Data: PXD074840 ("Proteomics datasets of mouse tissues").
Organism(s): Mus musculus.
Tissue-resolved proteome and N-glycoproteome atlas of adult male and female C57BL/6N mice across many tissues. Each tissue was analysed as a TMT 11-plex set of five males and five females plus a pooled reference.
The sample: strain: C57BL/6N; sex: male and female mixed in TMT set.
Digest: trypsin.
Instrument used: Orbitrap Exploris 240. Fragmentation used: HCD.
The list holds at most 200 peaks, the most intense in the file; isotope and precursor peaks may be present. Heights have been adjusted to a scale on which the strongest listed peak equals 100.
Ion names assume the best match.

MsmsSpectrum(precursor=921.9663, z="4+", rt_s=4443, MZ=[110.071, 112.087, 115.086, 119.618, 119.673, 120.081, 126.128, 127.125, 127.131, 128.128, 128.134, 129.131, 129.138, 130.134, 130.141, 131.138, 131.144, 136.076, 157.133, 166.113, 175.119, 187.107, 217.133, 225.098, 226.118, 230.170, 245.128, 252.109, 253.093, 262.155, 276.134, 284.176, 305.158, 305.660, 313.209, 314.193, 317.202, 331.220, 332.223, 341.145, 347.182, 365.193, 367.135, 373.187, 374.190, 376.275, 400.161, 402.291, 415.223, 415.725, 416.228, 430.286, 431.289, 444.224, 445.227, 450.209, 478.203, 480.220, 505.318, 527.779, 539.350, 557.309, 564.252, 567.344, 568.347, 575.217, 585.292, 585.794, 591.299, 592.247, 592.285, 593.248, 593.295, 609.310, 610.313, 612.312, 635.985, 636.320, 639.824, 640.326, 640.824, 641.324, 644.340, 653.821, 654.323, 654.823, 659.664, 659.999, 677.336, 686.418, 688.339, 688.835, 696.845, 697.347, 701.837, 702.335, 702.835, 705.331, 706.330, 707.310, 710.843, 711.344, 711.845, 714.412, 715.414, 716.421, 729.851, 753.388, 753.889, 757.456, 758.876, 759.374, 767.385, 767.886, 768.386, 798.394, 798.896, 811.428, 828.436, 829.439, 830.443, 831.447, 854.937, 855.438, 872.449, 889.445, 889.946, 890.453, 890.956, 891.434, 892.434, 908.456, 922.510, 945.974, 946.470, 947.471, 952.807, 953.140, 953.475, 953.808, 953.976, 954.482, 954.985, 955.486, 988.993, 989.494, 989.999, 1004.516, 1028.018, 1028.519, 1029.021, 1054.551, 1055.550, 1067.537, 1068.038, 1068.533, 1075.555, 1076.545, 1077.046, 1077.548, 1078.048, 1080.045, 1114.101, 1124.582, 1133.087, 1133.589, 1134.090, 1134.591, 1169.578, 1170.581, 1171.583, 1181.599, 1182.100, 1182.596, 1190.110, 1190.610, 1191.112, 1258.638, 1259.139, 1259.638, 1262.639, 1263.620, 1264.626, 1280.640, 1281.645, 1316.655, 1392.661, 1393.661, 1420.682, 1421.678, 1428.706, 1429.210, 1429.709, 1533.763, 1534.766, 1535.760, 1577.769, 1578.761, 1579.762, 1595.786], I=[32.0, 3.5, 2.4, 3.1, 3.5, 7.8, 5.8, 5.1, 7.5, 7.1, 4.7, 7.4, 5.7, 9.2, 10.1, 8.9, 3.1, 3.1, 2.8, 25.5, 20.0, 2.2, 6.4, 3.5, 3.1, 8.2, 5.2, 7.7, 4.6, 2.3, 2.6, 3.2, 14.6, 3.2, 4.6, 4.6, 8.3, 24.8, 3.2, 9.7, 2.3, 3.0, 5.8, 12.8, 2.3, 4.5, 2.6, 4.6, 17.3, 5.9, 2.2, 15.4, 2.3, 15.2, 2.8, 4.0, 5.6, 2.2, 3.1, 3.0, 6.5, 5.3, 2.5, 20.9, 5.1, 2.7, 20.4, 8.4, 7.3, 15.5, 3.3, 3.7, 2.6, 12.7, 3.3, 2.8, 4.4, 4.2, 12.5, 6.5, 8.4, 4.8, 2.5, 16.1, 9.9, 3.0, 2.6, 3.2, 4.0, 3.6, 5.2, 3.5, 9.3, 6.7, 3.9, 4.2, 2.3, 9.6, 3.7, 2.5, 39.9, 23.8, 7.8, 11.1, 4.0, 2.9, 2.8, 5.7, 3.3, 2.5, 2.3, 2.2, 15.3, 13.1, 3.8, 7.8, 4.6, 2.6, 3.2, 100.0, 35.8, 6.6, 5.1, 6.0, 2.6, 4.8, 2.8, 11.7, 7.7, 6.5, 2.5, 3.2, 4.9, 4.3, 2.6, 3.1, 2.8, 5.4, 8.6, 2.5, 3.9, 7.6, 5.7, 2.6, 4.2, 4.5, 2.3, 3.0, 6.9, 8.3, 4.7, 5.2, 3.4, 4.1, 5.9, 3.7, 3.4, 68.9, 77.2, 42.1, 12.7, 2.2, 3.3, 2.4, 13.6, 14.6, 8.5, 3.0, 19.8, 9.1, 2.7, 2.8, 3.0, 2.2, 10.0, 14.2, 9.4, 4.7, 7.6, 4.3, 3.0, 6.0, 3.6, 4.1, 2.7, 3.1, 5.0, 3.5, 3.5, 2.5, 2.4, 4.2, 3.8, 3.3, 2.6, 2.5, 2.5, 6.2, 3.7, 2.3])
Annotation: 175.119 y1 +R, 331.220 y2 +R, 166.113 y2++, 609.310 y4 +YD, 305.158 y4++, 908.456 y7 +ALD, 612.312 y10++ +MAI, 1280.640 y11 +G, 1595.786 y14 +SVE, 798.394 y14++, 854.937 y15++ +I, 890.453 y16++ +A, 1028.018 y18++ +FQ, 1076.545 y19++ +P, 1133.087 y20++ +L, 1190.110 y21++ +N, 1258.638 y22++ +H, 1428.706 y25++ +PQD, 952.807 y25+++, 317.202 b1 +(+229.16)-S, 430.286 b2 +L, 567.344 b3 +H, 284.176 b3++, 714.412 b4 +F, 829.439 b5 +D, 415.223 b5++, 1054.551 b7 +PQ, 527.779 b7++, 1169.578 b8 +D, 585.292 b8++, 653.821 b9++ +H, 1420.682 b10 +N, 710.843 b10++, 1533.763 b11 +L, 767.385 b11++, 889.445 b13++ +PF, 635.985 b14+++ +Q, 988.993 b15++ +A, 659.664 b15+++, 313.209 y2-H2O, 314.193 y2-NH3, 591.299 y4-H2O, 592.285 y4-NH3, 707.310 y5-NH3, 891.434 y7-NH3, 1004.516 y8-NH3, 1075.555 y9-NH3, 1262.639 y11-H2O, 1263.620 y11-NH3, 1392.661 y12-NH3, 1577.769 y14-H2O, 1578.761 y14-NH3, 945.974 y17-NH3++, 1067.537 y19-H2O++, 1068.038 y19-NH3++, 1124.582 y20-NH3++, 1181.599 y21-NH3++, 811.428 b5-H2O, 701.837 b10-H2O++, 702.335 b10-NH3++, 758.876 b11-NH3++, 1080.045 b17-H2O++, 402.291 a2, 539.350 a3, 686.418 a4, 187.107 internal-SV, 217.133 internal-PF-CO, 225.098 internal-DH-CO, 226.118 internal-PQ, 245.128 internal-PF, 252.109 internal-HN, 253.093 internal-DH, 276.134 internal-FQ, 341.145 internal-DPQ, 365.193 internal-HNL, 367.135 internal-DHN, 373.187 internal-PFQ, 400.161 internal-HFD, 444.224 internal-PFQA, 478.203 internal-PQDH, 480.220 internal-DHNL, 557.309 internal-PFQAI, 592.247 internal-PQDHN, 644.340 internal-PFQAIS, 705.331 internal-PQDHNL, 110.071 immonium H, 112.087 immonium R-NH3, 120.081 immonium F, 136.076 immonium Y, 230.170 tag ion, 126.128 reporter ion, 127.125 reporter ion, 127.131 reporter ion, 128.128 reporter ion, 128.134 reporter ion, 129.131 reporter ion, 129.138 reporter ion, 130.134 reporter ion, 130.141 reporter ion, 131.138 reporter ion, 131.144 reporter ion, 305.660 y4++ 13C, 332.223 y2 13C, 374.190 internal-PFQ 13C, 415.725 b5++ 13C, 416.228 b5++ 13C2, 431.289 b2 13C, 445.227 internal-PFQA 13C, 568.347 b3 13C, 585.794 b8++ 13C, 593.248 internal-PQDHN 13C, 610.313 y4 13C, 636.320 b14+++ 13C, 654.323 b9++ 13C, 654.823 b9++ 13C2, 659.999 b15+++ 13C, 702.835 b10-NH3++ 13C, 706.330 internal-PQDHNL 13C, 711.344 b10++ 13C, 711.845 b10++ 13C2, 715.414 b4 13C, 716.421 b4 13C2, 759.374 b11-NH3++ 13C, 767.886 b11++ 13C, 768.386 b11++ 13C2, 798.896 y14++ 13C, 830.443 b5 13C, 831.447 b5 13C2, 855.438 y15++ 13C, 889.946 b13++ 13C, 890.956 y16++ 13C, 892.434 y7-NH3 13C, 946.470 y17-NH3++ 13C, 953.140 y25+++ 13C, 953.475 y25+++ 13C2, 953.808 y25+++ 13C3, 989.494 b15++ 13C, 989.999 b15++ 13C2, 1028.519 y18++ 13C, 1029.021 y18++ 13C2, 1055.550 b7 13C, 1068.533 y19-NH3++ 13C, 1077.046 y19++ 13C, 1077.548 y19++ 13C2, 1078.048 y19++ 13C3, 1133.589 y20++ 13C, 1134.090 y20++ 13C2, 1134.591 y20++ 13C3, 1170.581 b8 13C, 1171.583 b8 13C2, 1182.100 y21-NH3++ 13C, 1182.596 y21-NH3++ 13C2, 1190.610 y21++ 13C, 1191.112 y21++ 13C2, 1259.139 y22++ 13C, 1259.638 y22++ 13C2, 1264.626 y11-NH3 13C, 1281.645 y11 13C, 1393.661 y12-NH3 13C, 1421.678 b10 13C, 1429.210 y25++ 13C, 1429.709 y25++ 13C2, 1534.766 b11 13C, 1535.760 b11 13C2, 1579.762 y14-NH3 13C
Best hit: (+229.16)-SLHFDPQDHNLPFQAISVEGMAIALDYDRR (confidence 99%)
Elemental formula: C161[13C]4H251N44[15N]O49S | Error: +0.1 ppm | Matched intensity: 90% | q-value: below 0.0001 | Measured neutral mass: 3683.836 Da | Order not fixed by the main ion series: P6-Q7, S17-E19, M21-I23, A24-D26, Y27-D28